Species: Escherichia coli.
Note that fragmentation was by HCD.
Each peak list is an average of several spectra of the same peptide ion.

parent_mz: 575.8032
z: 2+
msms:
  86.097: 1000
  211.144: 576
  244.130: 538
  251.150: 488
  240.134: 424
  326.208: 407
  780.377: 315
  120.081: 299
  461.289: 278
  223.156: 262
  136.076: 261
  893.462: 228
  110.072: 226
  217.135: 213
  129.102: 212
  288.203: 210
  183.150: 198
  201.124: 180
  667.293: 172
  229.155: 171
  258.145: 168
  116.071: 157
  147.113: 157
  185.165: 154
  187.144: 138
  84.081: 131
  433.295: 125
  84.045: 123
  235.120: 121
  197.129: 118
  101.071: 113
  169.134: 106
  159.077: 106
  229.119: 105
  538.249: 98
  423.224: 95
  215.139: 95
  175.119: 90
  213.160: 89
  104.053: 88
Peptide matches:
1. GTVLLEDFEK - 0.99
Modified residues: none; Cleavages seen: 7 of 9
Peak labels:
m/z 147.11: y1
m/z 423.22: y3
m/z 538.25: y4
m/z 667.29: y5
m/z 780.38: y6
m/z 893.46: y7
m/z 159.08: b2
m/z 258.15: b3
m/z 129.10: y1-H2O
m/z 240.13: b3-H2O
m/z 84.05: imm(E-H2O)
m/z 84.08: imm(K-NH3)
m/z 86.10: imm(L/I)
m/z 120.08: imm(F)